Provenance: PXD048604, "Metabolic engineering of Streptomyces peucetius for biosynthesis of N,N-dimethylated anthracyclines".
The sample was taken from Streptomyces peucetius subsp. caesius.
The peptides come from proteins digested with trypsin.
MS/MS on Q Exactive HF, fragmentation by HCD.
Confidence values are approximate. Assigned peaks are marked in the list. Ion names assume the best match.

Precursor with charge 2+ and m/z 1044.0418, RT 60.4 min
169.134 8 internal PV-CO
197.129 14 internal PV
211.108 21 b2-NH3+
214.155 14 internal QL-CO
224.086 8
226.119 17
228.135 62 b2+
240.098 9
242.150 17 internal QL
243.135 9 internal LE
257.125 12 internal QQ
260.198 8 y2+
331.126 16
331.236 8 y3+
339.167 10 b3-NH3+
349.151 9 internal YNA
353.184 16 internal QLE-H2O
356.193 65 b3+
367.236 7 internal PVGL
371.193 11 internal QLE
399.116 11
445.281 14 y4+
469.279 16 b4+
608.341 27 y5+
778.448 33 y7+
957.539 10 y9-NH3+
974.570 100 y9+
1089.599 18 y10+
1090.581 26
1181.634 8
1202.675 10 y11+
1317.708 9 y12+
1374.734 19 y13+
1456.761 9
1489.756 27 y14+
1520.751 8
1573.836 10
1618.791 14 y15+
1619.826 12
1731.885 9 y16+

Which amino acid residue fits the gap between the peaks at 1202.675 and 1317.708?
Subtraction gives 115.033, which matches the residue mass of aspartate (D) (115.027).

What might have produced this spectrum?
VQQLEN[+0.9840]GDLDPVGLYNALK
P(correct): 99%

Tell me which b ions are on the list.
b2, b3 and b4.

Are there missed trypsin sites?
Zero.

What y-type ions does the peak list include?
y2, y3, y4, y5, y7, y9, y10, y11, y12, y13, y14, y15 and y16.

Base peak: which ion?
The annotation at m/z 974.570 is y9+, which stands for the last 9 residues (PVGLYNALK), charge 1+.